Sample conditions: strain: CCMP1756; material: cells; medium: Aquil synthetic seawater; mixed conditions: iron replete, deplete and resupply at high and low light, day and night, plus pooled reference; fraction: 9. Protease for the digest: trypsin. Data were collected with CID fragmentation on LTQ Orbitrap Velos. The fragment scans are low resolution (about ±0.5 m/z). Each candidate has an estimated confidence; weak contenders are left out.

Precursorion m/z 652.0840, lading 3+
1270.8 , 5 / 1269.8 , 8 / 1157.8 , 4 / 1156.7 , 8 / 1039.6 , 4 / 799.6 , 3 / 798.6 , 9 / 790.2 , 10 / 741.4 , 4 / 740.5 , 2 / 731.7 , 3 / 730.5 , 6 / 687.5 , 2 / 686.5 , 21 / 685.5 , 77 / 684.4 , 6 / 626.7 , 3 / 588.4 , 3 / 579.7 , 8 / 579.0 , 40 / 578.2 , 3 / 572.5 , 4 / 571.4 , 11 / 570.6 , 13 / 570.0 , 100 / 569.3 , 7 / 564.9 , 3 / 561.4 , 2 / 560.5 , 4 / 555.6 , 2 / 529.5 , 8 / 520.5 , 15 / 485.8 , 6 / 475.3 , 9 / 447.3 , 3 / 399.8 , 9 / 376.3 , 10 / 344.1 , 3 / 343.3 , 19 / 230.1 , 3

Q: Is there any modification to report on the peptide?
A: Yes. The peptide carries the following: a TMT 6/10/11-plex tag on the N-terminus and a TMT 6/10/11-plex tag on K14.

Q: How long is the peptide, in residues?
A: Residues: 14.

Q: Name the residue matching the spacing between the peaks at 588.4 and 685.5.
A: With a residue mass of 97.1, proline (P) matches the gap of 97.1.

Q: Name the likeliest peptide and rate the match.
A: (tmt)-LLVASQESVIPIVK(tmt), almost certain, 99%

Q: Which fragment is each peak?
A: 570.0 is b(9)-H2O++, 685.5 is y(4)+, 579.0 is b(9)++, 686.5 is y(4)+ M+1, 343.3 is b(1)+, 520.5 is b(8)-H2O++, 790.2 is b(13)++, 376.3 is y(1)+, 399.8 is y(5)++, 798.6 is y(5)+, 475.3 is y(2)+, 529.5 is b(8)++, 1156.7 is b(9)+, 1269.8 is b(10)+, 485.8 is b(7)++, 684.4 is b(11)++, 1270.8 is b(10)+ M+1, 1157.8 is b(9)+ M+1, 1039.6 is b(8)-H2O+, 588.4 is y(3)+, 799.6 is y(5)+ M+1, 555.6 is b(3)+, 740.5 is b(12)++

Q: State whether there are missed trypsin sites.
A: There are none.

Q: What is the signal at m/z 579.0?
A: At m/z 579.0: b(9)++, corresponding to the first 9 residues (LLVASQESV), charge 2+.